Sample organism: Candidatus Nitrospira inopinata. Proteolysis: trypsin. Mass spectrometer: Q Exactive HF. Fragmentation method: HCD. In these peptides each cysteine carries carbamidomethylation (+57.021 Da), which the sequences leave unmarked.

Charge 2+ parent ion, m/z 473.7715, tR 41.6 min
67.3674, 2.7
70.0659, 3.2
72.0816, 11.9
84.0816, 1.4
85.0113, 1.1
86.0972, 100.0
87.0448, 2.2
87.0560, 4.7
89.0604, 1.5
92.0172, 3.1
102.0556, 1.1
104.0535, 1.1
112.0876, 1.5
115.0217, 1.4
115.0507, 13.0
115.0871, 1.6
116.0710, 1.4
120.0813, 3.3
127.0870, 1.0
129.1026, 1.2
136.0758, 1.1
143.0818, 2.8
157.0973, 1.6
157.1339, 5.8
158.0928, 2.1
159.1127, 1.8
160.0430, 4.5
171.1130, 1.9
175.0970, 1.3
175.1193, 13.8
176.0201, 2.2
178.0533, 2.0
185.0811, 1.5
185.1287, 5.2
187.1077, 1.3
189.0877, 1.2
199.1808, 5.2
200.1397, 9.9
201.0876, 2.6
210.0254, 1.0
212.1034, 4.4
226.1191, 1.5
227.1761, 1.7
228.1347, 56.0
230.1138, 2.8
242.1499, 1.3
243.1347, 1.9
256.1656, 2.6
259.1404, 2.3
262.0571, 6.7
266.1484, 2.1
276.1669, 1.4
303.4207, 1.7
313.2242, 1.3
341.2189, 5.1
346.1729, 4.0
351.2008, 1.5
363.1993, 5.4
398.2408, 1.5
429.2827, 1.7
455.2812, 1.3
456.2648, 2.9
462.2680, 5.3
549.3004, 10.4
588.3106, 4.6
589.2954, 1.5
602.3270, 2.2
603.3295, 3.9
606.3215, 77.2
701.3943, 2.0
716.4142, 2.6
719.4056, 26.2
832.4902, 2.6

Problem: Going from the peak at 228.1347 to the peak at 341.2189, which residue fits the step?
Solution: The observed gap, 113.0842, agrees with the residue mass of leucine or isoleucine (L/I), 113.0841.

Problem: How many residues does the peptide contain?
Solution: Residues: 9.

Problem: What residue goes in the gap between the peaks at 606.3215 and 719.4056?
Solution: Observed difference: 113.0841. Matching residue: leucine or isoleucine (L/I). Residue mass: 113.0841.

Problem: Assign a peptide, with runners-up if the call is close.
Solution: [+43.0058]-ALLGSVSTR
Confidence: 0.90
Other contenders: -

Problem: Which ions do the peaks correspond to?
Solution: V immonium at 72.0816 | L/I immonium at 86.0972 | a1 at 87.0560 | R-NH3 immonium at 112.0876 | b1 at 115.0507 | y1-NH3 at 158.0928 | int. SV-CO at 159.1127 | int. LG at 171.1130 | y1 at 175.1193 | int. SV at 187.1077 | int. ST at 189.0877 | int. LL-CO at 199.1808 | a2 at 200.1397 | int. LL at 227.1761 | b2 at 228.1347 | y2-NH3 at 259.1404 | y5-H2O(2+) at 266.1484 | y2 at 276.1669 | a3 at 313.2242 | b3 at 341.2189 | y3-NH3 at 346.1729 | y7-H2O(2+) at 351.2008 | y3 at 363.1993 | b4 at 398.2408 | y4 at 462.2680 | y5 at 549.3004 | y6-H2O at 588.3106 | y6-NH3 at 589.2954 | y6 at 606.3215 | y7-H2O at 701.3943 | y7 at 719.4056 | y8 at 832.4902